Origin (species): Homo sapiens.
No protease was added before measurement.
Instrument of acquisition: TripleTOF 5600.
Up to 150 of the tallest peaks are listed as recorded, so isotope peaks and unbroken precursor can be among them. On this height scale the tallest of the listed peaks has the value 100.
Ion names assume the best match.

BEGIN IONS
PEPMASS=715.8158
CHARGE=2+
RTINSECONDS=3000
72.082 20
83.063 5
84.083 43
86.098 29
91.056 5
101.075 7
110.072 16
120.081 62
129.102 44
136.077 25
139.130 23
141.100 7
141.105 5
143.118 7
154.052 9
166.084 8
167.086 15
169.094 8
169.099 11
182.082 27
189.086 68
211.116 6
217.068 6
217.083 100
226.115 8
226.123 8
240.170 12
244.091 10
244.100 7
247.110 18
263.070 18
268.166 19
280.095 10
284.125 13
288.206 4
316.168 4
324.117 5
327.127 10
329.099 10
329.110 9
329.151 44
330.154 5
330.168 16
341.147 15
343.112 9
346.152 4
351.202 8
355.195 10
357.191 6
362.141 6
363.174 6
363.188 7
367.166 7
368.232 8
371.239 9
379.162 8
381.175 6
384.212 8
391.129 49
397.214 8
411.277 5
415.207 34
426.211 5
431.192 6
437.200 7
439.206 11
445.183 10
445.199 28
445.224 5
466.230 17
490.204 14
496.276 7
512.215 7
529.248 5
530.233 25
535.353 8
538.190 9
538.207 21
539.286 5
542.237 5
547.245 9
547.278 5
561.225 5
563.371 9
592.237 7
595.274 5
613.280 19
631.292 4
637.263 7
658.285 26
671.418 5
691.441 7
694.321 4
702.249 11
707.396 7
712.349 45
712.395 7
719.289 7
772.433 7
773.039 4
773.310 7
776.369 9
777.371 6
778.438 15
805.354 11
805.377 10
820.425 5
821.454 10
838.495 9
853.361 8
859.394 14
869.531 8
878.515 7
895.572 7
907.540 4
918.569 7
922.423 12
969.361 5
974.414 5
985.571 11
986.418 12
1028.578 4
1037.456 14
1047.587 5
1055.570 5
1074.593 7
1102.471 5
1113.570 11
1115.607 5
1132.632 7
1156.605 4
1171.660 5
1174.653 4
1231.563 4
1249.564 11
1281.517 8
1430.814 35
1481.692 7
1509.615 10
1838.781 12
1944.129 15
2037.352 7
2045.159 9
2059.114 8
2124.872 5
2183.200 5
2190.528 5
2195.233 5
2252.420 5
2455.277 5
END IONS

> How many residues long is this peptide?
The peptide is 12 residues long.

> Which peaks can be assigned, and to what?
mz,ion
182.082,y1
329.151,y2
986.418,y8
217.083,b2
330.168,b3
445.199,b4
613.280,b6
712.349,b7
859.394,b8
974.414,b9
1102.471,b10
1249.564,b11
702.249,y5-NH3
1037.456,y9-CH4SO
595.274,b6-H2O
189.086,a2
268.166,int(PAV)
284.125,int(DPA)
362.141,int(VM(ox)D)
391.129,int(M(ox)DQ)
530.233,int(PAVM(ox)D)
658.285,int(PAVM(ox)DQ)
72.082,V immonium
86.098,L/I immonium
120.081,F immonium
136.077,Y immonium
330.154,y2 M+1

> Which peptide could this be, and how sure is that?
1. SELDPAVM(ox)DQFY, confident